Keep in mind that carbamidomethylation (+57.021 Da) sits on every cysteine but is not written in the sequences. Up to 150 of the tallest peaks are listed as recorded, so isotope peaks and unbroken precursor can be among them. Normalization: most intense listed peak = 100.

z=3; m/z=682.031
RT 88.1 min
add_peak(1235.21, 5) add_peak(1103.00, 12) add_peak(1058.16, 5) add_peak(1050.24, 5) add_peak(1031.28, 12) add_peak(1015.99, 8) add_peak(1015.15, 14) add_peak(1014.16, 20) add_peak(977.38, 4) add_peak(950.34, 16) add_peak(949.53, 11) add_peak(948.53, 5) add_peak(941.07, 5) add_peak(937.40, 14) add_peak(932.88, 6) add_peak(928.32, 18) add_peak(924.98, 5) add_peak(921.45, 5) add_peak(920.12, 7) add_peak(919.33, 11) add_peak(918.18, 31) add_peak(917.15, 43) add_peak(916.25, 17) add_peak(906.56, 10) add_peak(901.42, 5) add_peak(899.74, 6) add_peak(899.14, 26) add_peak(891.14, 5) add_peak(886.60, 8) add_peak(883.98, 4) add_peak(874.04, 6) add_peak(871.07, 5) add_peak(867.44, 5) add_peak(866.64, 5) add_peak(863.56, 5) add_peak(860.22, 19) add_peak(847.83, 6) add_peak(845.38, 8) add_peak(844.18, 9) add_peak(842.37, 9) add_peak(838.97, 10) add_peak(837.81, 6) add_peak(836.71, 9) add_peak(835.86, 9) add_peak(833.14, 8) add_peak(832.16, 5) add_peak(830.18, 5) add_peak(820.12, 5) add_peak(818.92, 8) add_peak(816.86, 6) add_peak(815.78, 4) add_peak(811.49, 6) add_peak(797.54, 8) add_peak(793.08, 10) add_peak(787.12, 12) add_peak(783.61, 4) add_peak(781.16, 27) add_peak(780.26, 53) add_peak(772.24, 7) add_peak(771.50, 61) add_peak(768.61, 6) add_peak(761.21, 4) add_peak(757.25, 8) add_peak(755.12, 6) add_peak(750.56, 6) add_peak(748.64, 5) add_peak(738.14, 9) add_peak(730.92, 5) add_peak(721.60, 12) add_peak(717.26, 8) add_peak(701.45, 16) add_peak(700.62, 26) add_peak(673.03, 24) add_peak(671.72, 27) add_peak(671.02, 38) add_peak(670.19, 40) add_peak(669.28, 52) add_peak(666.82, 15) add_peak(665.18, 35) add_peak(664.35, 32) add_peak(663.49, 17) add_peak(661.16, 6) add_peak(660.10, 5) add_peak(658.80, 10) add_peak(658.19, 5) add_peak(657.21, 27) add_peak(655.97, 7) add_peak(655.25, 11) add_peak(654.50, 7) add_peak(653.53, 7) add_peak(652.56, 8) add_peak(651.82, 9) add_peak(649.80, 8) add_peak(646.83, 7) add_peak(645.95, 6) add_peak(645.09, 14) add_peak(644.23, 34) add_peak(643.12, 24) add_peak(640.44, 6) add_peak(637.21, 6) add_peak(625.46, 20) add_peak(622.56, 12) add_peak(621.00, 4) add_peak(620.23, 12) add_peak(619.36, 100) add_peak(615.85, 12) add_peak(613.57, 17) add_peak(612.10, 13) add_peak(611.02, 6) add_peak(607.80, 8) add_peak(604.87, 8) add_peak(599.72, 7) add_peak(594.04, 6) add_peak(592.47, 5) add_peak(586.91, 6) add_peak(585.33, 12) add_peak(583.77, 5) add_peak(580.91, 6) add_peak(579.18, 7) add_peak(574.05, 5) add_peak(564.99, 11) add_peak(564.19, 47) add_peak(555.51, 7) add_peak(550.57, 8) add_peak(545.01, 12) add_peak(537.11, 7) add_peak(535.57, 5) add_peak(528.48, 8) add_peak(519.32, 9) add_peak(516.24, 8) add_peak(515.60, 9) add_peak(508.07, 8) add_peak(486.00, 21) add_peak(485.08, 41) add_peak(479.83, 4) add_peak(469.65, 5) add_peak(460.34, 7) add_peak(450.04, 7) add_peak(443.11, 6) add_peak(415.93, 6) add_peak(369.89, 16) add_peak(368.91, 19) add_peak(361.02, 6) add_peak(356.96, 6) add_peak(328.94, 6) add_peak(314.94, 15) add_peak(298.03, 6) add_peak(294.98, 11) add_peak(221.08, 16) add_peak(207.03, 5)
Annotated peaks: y3 +DVK at 361.02 | y6 +PSV at 644.23 | y8 +DT at 860.22 | y9 +G at 917.15 | y10^2+ +L at 515.60 | y12^2+ +AL at 607.80 | y15^2+ +PFT at 780.26 | y16^2+ +Q at 844.18 | y17^2+ +W at 937.40 | b3 +GLW at 356.96 | b4 +Q at 485.08 | b7 +PFT at 830.18 | b10^2+ +ALL at 564.19 | b13^2+ +GDT at 700.62 | b16^2+ +PSV at 842.37 | b18^2+ +DV at 949.53 | y4-17 at 443.11 | y6 13C at 645.09 | y9 13C at 918.18
Best candidate: GLWQPFTALLGDTPSVDVK (99%)
Mods: none
Chemical formula: C95H146N22O28
Matched intensity: 21%
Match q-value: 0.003

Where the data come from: The protease here was trypsin. For these spectra the fragmentation method was CID. MS2 resolution: low (0.5 m/z tolerance).